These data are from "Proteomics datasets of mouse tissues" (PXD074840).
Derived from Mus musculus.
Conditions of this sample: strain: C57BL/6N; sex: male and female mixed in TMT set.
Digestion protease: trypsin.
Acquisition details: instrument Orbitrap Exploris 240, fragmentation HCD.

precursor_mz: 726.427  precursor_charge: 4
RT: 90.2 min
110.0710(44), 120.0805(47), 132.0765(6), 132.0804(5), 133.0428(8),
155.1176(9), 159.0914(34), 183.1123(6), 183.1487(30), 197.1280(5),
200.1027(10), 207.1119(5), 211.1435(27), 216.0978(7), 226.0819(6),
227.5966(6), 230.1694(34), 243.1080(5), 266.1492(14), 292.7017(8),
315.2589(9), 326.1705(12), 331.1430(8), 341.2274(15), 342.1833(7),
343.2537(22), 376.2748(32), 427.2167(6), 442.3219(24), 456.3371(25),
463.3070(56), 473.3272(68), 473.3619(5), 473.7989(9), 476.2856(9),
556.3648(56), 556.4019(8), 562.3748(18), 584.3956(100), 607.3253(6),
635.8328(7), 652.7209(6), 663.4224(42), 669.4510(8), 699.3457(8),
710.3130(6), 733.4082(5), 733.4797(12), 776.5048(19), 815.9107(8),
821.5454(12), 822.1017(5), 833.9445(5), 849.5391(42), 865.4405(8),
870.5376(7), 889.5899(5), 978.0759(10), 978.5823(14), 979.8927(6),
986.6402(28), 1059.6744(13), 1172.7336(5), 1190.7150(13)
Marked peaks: 376.2748 y1; 463.3070 y2; 562.3748 y3; 663.4224 y4; 776.5048 y5; 889.5899 y6; 986.6402 y7; 343.2537 b1; 456.3371 b2; 584.3956 b3; 849.5391 b6; 1059.6744 b8; 1190.7150 b9; 315.2589 a1; 556.4019 a3; 821.5454 a6; 183.1487 internal PI-CO; 211.1435 internal PI; 216.0978 internal TN; 266.1492 internal PPA; 326.1705 internal PLD; 342.1833 internal PIM; 427.2167 internal PLDT; 476.2856 internal PPAPI; 607.3253 internal PPAPIM; 159.0914 immonium W; 230.1694 tag ion
Ranking:
#1 [+229.1629]-LLQPPAPIMPLDTNWPLLTVSK[+229.1629]: 99%
Elemental formula: C131[13C]8H226N28[15N]2O34S
Share of listed intensity explained: 57%
Backbone bonds with an ion: 13 of 21
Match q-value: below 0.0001
Source protein: Coatomer subunit alpha (Copa, Q8CIE6)
Protein's organism: Mus musculus
Order taken from the database: P4-A6, P7-I8, P10-W15